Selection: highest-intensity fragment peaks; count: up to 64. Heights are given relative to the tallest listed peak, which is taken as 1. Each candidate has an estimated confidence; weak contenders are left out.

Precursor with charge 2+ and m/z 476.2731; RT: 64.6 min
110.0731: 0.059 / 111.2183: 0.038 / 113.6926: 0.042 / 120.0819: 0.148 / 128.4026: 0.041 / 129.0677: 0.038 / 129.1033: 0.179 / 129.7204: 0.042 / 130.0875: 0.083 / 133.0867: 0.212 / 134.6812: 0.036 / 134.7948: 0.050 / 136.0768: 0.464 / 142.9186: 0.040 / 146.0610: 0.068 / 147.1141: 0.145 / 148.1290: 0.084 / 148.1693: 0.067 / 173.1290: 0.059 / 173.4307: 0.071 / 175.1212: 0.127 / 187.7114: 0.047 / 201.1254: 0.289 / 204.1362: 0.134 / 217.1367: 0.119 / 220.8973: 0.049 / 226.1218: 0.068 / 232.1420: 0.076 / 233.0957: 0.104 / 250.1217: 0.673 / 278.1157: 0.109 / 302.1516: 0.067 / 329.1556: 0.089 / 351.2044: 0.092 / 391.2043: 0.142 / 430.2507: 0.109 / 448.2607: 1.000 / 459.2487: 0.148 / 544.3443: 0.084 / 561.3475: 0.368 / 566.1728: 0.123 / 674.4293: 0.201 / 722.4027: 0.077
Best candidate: GYGILPGFK
Estimated probability: 0.98
Not ruled out: nothing close
PTMs: none; Elemental formula: C47H70N10O11; Calculated mass: 950.5226 Da; Precursor error: +9.5 ppm; From protein: Adhesion G protein-coupled receptor F5 (ADGRF5, Q8IZF2); Taxon: Homo sapiens; Observed mass: 950.532 Da; Stretches of unproven order: G1-G3, G7-F8
Fragment ions: 147.1141 is y1+ | 351.2044 is y3+ | 448.2607 is y4+ | 561.3475 is y5+ | 674.4293 is y6+ | 278.1157 is b3+ | 391.2043 is b4+ | 129.1033 is y1-H2O+ | 130.0875 is y1-NH3+ | 430.2507 is y4-H2O+ | 250.1217 is a3+ | 302.1516 is int PGF | 120.0819 is immonium F | 136.0768 is immonium Y

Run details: The sample analysed here came from Homo sapiens. Sample conditions: strain: A431; extract: RNA pulldown, in-gel tryptic digest. enzyme=trypsin. Precursors were fragmented using HCD; instrument: Orbitrap Fusion.